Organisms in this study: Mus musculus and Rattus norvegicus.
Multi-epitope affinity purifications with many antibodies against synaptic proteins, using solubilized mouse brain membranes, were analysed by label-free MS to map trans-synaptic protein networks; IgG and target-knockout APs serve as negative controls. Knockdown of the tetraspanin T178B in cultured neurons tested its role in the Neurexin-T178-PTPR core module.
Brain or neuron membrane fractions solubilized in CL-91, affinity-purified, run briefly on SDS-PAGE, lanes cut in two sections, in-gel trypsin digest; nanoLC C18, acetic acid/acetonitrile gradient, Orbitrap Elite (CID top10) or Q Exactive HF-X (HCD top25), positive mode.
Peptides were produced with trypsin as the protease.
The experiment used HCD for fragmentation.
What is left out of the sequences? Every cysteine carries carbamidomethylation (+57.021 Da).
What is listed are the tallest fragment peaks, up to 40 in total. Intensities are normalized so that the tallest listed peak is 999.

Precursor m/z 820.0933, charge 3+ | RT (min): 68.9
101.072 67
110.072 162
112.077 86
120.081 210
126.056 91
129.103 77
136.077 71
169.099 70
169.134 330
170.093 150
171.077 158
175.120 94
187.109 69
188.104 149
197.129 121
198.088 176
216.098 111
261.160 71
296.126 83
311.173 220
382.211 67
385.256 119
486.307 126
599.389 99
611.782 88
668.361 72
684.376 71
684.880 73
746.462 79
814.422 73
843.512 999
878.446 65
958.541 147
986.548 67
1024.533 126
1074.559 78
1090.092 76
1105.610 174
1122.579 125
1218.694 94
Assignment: QSPVNIETSHM[+15.9949]IFDPFLTPLR
Certainty: very high, 99%
Modified residues: oxidation on M11
Molecular formula: C111H172N28O33S
Calculated mass: 2457.2362 Da
Precursor error: +8.9 ppm
Assignments:
101.072 67 a1
110.072 162 immonium H
112.077 86 unknown
120.081 210 immonium F
126.056 91 unknown
129.103 77 unknown
136.077 71 unknown
169.099 70 unknown
169.134 330 internal PV-CO
170.093 150 unknown
171.077 158 unknown
175.120 94 y1
187.109 69 unknown
188.104 149 a2
197.129 121 internal PV
198.088 176 b2-H2O
216.098 111 b2
261.160 71 internal IF
296.126 83 b3-NH3
311.173 220 internal PVN
382.211 67 unknown
385.256 119 y3
486.307 126 y4
599.389 99 y5
611.782 88 b11-H2O 2+
668.361 72 unknown
684.376 71 unknown
684.880 73 unknown
746.462 79 y6
814.422 73 prec-NH3 3+
843.512 999 y7
878.446 65 unknown
958.541 147 y8
986.548 67 unknown
1024.533 126 unknown
1074.559 78 unknown
1090.092 76 unknown
1105.610 174 y9
1122.579 125 unknown
1218.694 94 y10